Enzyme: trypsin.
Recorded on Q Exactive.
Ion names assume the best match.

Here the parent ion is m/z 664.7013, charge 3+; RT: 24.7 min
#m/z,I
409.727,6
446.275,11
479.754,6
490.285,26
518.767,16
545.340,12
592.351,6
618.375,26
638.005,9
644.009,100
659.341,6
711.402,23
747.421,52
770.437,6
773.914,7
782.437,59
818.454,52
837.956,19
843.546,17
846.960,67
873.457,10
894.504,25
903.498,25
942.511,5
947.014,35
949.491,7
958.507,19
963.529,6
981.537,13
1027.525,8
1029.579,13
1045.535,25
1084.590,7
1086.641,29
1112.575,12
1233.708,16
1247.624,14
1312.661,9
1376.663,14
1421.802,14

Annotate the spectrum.
446.275 is y5; 545.340 is y6; 843.546 is y9; 1086.641 is y11; 1233.708 is y12; 1421.802 is y14; 711.402 is y14(2+); 782.437 is y16(2+); 846.960 is y17(2+); 903.498 is y18(2+); 947.014 is y19(2+); 773.914 is b15(2+); 837.956 is y17-H2O(2+); 894.504 is y18-H2O(2+)

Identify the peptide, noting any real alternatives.
VSIEAASTFGWGKIVGGKGK
How sure: 99%

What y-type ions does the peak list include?
y5, y6, y9, y11, y12, y14, y16, y17, y18 and y19.